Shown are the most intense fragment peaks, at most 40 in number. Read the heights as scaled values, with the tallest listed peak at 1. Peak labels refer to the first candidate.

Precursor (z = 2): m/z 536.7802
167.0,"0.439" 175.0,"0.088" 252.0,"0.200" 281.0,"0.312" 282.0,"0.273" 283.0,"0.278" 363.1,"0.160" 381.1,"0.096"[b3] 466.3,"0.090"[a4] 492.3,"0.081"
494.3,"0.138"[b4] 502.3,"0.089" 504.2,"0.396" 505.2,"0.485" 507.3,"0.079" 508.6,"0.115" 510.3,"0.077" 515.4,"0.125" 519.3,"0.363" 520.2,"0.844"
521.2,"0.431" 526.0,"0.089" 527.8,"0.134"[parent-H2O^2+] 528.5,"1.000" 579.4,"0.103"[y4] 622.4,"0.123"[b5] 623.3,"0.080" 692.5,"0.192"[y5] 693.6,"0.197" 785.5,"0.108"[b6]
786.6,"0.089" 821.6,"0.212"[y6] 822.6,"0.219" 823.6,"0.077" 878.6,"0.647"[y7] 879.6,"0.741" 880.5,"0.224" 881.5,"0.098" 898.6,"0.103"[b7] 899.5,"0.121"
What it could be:
* [Carbamidomethyl]-HGELQYLR, more likely than not
* H[Carbamidomethyl]GELQYLR, less likely
Localization is not certain.
Source protein: Thymidylate synthase (Tyms, P07607); Protein positions: 22-29; Protein's organism: Mus musculus

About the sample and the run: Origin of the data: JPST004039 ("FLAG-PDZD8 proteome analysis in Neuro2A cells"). The biological material was derived from Mus musculus. Anti-FLAG immunoprecipitation from whole-cell extracts, SDS-PAGE with silver staining, shotgun LC-MS/MS on an LTQ Orbitrap. Recorded for this sample: strain: Neuro2A; material: cells; extract: anti-FLAG immunoprecipitate. Proteins were subjected to digestion with trypsin. Acquired on LTQ Orbitrap. The fragment scans are low resolution (about ±0.5 m/z).